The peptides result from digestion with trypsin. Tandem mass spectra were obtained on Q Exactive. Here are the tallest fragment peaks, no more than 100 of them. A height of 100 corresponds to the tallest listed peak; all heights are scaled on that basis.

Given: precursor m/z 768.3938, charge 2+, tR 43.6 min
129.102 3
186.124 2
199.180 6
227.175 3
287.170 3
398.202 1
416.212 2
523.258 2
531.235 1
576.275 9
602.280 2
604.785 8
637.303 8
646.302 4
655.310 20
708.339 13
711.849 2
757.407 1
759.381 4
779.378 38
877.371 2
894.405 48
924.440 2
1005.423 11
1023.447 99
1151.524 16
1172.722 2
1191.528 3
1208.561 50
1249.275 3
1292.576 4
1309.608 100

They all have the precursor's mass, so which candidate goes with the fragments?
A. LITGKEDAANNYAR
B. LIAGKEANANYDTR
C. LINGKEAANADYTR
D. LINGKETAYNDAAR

Chosen: A (LITGKEDAANNYAR). Ion types: b and y; matched: 14 for A, 4 for B, 4 for C and 4 for D.

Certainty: 99%
Interpreted peaks:
m/z 186.124: GK internal
m/z 199.180: a2
m/z 227.175: b2
m/z 287.170: TGK internal
m/z 416.212: TGKE internal
m/z 523.258: y4
m/z 576.275: y10^2
m/z 604.785: y11^2
m/z 637.303: y5
m/z 646.302: y12-H2O^2
m/z 655.310: y12^2
m/z 708.339: y6
m/z 711.849: y13^2
m/z 757.407: b7
m/z 759.381: prec-H2O^2
m/z 779.378: y7
m/z 877.371: y8-NH3
m/z 894.405: y8
m/z 1023.447: y9
m/z 1191.528: y11-NH3
m/z 1208.561: y11
m/z 1292.576: y12-NH3
m/z 1309.608: y12